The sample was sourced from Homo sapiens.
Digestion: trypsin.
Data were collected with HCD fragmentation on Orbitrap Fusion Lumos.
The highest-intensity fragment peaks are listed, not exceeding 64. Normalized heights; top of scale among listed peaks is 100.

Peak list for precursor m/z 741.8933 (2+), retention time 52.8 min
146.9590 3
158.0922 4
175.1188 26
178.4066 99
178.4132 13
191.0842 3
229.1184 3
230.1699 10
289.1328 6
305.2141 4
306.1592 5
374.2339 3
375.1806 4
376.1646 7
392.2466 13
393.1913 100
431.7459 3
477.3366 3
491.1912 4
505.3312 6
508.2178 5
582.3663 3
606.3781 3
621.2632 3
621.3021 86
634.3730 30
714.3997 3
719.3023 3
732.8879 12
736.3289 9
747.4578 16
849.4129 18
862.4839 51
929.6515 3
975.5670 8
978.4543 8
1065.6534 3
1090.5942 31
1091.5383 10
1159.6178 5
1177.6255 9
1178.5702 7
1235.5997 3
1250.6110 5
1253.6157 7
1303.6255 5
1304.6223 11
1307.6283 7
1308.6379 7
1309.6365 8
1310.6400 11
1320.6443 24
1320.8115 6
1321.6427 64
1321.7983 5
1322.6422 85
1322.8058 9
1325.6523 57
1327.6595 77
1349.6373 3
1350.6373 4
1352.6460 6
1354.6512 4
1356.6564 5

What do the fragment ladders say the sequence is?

A precursor at m/z 741.8933 with charge 2+ means a neutral mass of 1481.772 Da.

y series (read from the C-terminus; start 19.018, water plus a proton):
y1 175.1188: +156.1010 = R
y2 306.1592: +131.0404 = M
y3 393.1913: +87.0321 = S
y4 508.2178: +115.0265 = D
y5 621.3021: +113.0843 = L/I
y6 736.3289: +115.0268 = D
y7 849.4129: +113.0840 = L/I
y8 978.4543: +129.0414 = E
y9 1091.5383: +113.0840 = L/I
Subtract the last y ion from the whole peptide (MH+): 391.24 = S with the terminal +304.21

From a start of one proton (1.007), the b ions read from the N-terminal end:
b1 392.2466: +391.2393 = S with the terminal +304.21
b2 505.3312: +113.0846 = L/I
b3 634.3730: +129.0418 = E
b4 747.4578: +113.0848 = L/I
b5 862.4839: +115.0261 = D
b6 975.5670: +113.0831 = L/I
b7 1090.5942: +115.0272 = D
b8 1177.6255: +87.0313 = S
Gap between the last b ion and the whole peptide (MH+, less water): 287.14 = a gap that may be M + R, or T + W (this step gives no order)

Record: peptide [TMTpro]-SLEIDLDSMR, matched; mass 1481.772 Da, calculated. The steps do not tell L from I, so the letters chosen there are not shown by the ladders.

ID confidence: 99%
Peak annotations:
158.0922,y1-NH3
175.1188,y1
229.1184,int ID
289.1328,y2-NH3
305.2141,whole tag
306.1592,y2
375.1806,y3-H2O
376.1646,y3-NH3
392.2466,b1
393.1913,y3
477.3366,a2
491.1912,y4-NH3
505.3312,b2
508.2178,y4
606.3781,a3
621.3021,y5
634.3730,b3
719.3023,y6-NH3
732.8879,parent-H2O++
736.3289,y6
747.4578,b4
849.4129,y7
862.4839,b5
975.5670,b6
978.4543,y8
1090.5942,b7
1091.5383,y9
1159.6178,b8-H2O
1177.6255,b8